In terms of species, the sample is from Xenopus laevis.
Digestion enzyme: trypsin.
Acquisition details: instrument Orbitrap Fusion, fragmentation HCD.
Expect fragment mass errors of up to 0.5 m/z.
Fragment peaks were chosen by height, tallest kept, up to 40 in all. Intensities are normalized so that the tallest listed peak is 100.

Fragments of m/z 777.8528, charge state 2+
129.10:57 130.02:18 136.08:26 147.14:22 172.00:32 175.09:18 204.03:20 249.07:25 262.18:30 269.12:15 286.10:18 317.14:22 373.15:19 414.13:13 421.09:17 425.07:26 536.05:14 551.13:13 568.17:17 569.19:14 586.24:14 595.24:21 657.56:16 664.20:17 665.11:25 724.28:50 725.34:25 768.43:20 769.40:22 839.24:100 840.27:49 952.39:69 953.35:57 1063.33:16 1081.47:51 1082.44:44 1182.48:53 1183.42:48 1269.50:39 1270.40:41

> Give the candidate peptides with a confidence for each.
NGNSTEIDEGLYSR
Confidence: 0.99
Runners-up: none found

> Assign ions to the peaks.
839.24 -> y7, 952.39 -> y8, 1182.48 -> y10, 1081.47 -> y9, 724.28 -> y6, 840.27 -> y7 iso1, 1183.42 -> y10 iso1, 1082.44 -> y9 iso1, 1269.50 -> y11, 172.00 -> b2, 262.18 -> y2, 425.07 -> y3, 136.08 -> immonium Y, 725.34 -> y6 iso1, 595.24 -> y5, 373.15 -> b4, 286.10 -> b3, 175.09 -> y1, 269.12 -> b3-NH3, 586.24 -> b6-NH3

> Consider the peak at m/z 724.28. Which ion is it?
m/z 724.28 is labelled y6, which refers to the last 6 residues (EGLYSR), charge 1+.

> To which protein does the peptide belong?
E1 ubiquitin-activating enzyme (uba1.L, Q6P285), residues 44 to 57 (shared; other genes: 4).

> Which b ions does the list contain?
b2, b3 and b4.

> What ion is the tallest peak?
Assignment for m/z 839.24: y7, i.e. the last 7 residues (DEGLYSR), charge 1+.